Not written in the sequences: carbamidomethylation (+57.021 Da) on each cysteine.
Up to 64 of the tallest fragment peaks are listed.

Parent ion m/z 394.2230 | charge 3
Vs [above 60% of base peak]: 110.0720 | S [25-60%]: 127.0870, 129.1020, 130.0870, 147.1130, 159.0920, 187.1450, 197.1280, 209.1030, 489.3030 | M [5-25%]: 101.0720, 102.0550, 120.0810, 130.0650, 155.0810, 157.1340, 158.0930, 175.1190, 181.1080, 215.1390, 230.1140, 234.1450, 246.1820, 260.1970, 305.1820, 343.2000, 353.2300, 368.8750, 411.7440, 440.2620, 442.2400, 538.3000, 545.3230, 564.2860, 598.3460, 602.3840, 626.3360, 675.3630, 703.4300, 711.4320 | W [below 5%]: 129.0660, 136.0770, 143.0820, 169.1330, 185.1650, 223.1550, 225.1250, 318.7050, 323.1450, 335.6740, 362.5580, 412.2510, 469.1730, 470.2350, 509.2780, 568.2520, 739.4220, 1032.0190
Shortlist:
#1 RPVSWIHASK | almost certain, 99%
Modified residues: none | Monoisotopic mass: 1179.6513 Da | Share of listed intensity explained: 45% | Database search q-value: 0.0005 | Protein match: nitric oxide dioxygenase (NCU10051, Q7S074) | Taxon: Neurospora crassa | Stretches of unproven order: R1-V3
Ion assignments: 147.1130: y1 | 234.1450: y2 | 305.1820: y3 | 442.2400: y4 | 353.2300: b3 | 440.2620: b4 | 626.3360: b5 | 739.4220: b6 | 129.1020: y1-H2O | 130.0870: y1-NH3 | 538.3000: y5-NH3 | 598.3460: a5 | 711.4320: a6 | 110.0720: imm(H) | 159.0920: imm(W)

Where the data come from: The sample comes from Neurospora crassa. The sample: strain: FGSC 2489; genotype: wild type; medium: Vogel's salts, pre-grown on 2% sucrose; treatment: D-galacturonic acid + L-rhamnose; dose: 1 mM each; time: 2 minute. Digest: trypsin. The mass spectrometer used for acquisition was Q Exactive.